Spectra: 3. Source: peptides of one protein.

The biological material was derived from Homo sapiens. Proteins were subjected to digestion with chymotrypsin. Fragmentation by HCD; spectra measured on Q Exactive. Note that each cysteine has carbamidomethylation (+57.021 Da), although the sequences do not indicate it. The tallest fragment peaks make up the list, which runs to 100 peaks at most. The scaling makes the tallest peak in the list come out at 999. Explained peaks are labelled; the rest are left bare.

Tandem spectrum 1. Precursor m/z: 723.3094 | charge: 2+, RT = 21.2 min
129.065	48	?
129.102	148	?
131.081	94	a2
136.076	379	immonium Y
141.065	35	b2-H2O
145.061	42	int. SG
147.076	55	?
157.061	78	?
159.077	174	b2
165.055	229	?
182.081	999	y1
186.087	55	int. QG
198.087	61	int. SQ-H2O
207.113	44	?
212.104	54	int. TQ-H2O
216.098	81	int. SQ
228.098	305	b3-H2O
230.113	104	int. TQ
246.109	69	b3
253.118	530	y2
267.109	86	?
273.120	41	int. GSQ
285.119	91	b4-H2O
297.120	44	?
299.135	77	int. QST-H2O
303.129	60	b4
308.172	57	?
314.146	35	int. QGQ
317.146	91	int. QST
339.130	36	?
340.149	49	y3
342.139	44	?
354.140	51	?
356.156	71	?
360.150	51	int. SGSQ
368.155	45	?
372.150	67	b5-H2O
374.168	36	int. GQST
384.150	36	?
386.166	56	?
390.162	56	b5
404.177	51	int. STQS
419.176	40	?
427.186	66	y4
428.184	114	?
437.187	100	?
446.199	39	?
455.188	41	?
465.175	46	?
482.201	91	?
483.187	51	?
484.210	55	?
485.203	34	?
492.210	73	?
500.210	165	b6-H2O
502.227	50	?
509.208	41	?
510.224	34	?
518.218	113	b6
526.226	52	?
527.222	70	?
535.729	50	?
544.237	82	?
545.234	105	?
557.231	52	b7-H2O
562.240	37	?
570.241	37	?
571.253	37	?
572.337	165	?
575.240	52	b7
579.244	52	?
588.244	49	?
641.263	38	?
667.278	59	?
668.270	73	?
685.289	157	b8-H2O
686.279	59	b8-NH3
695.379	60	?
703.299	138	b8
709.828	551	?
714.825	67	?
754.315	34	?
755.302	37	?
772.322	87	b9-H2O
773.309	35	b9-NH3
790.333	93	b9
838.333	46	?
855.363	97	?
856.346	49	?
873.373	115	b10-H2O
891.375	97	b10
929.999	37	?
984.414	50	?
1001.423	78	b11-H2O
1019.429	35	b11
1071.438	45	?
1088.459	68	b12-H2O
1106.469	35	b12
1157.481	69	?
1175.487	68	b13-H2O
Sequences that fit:
1. GTSGSQGQSTQSSAY: high, 99%

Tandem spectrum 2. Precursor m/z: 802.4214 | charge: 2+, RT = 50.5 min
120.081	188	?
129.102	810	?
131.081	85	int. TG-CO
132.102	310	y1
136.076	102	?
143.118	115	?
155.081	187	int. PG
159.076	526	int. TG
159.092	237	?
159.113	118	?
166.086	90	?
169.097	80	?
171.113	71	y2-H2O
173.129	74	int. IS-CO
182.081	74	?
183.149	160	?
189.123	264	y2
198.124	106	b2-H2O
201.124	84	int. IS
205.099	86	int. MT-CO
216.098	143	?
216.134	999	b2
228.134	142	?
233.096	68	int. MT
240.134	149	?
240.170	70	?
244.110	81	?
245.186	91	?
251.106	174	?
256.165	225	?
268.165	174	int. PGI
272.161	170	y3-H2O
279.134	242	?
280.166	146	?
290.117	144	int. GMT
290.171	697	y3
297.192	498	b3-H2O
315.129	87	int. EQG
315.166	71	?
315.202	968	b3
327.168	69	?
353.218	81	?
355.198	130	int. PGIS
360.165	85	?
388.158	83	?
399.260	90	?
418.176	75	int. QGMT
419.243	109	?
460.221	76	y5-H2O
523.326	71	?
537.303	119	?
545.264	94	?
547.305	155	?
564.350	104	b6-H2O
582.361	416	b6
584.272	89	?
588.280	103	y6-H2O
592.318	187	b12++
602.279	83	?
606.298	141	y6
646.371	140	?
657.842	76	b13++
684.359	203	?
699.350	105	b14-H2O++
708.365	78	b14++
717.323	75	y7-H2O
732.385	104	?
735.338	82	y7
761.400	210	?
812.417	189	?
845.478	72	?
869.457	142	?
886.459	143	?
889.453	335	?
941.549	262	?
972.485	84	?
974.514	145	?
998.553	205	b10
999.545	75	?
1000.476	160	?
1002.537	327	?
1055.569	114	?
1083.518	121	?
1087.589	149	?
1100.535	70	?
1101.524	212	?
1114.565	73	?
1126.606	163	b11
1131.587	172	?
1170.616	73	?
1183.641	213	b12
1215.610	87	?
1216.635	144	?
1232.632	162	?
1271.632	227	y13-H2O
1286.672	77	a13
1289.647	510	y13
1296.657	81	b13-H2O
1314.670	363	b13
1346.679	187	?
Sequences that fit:
1. SKVPGISSIEQGMTGL: high, 99%

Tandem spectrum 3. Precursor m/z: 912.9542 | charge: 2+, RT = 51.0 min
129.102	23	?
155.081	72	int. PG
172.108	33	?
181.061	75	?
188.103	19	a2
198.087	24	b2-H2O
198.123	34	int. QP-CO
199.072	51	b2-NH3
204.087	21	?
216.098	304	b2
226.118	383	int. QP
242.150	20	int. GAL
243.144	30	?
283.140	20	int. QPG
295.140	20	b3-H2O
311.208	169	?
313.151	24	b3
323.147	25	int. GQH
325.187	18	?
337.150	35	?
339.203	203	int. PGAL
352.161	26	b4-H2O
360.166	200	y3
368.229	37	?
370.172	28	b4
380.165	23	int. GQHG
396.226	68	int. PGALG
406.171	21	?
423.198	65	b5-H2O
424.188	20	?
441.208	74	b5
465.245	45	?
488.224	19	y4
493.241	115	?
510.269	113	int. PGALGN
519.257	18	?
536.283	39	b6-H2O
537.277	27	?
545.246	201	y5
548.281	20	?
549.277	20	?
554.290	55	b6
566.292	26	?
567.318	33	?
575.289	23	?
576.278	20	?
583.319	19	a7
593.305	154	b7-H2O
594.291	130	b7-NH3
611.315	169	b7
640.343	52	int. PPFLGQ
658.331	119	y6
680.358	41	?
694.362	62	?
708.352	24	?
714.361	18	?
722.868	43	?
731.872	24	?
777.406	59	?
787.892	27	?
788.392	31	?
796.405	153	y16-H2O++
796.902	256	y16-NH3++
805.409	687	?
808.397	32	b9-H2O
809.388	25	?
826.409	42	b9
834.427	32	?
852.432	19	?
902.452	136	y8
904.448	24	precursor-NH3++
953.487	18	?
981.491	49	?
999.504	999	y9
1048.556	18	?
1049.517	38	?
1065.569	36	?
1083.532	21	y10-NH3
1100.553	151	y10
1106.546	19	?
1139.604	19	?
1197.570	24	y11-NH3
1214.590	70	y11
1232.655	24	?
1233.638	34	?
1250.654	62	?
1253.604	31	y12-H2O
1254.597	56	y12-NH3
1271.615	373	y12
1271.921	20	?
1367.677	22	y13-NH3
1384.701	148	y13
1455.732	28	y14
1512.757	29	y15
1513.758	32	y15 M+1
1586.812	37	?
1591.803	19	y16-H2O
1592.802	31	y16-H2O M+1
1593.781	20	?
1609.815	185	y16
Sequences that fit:
1. SQPGALGNTPPFLGQHGF: high, 99%

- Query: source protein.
  YTH domain-containing family protein 3 (YTHDF3, Q7Z739).

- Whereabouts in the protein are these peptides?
  SQPGALGNTPPFLGQHGF (107-124), GTSGSQGQSTQSSAY (137-151), SKVPGISSIEQGMTGL (179-194).

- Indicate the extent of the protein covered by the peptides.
  49 of 585 amino acid residues (8%).